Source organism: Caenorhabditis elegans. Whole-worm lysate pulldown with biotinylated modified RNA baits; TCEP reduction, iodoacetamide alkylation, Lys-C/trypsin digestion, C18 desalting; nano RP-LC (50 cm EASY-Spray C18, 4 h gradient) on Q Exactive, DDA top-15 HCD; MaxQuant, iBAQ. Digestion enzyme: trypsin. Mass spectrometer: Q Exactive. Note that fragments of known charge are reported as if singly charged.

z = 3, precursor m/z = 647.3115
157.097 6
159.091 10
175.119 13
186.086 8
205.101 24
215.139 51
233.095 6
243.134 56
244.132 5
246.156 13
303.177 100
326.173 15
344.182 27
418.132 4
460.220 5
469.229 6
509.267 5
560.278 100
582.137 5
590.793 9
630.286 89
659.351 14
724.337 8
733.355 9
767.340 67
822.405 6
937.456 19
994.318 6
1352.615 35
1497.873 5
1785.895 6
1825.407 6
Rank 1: IETMLGDSGVAVHPDDQR
Certainty: 99%
Mods: none | Elemental formula: C80H130N24O30S | Calculated monoisotopic mass: 1938.9105 Da | Protein match: Valine--tRNA ligase (glp-4, Q9U1Q4) | Organism: Caenorhabditis elegans | Neutral mass: 1938.913 Da
Fragment ions: 157.097 is int. GV | 175.119 is y1 | 205.101 is int. TM-CO | 215.139 is a2 | 233.095 is int. TM | 243.134 is b2 | 303.177 is y2 | 326.173 is b3-H2O | 344.182 is b3 | 460.220 is y8-H2O^2 | 469.229 is y8^2 | 590.793 is y11^2 | 630.286 is y5 | 724.337 is y14-H2O^2 | 733.355 is y14^2 | 767.340 is y6 | 937.456 is y8 | 1352.615 is y13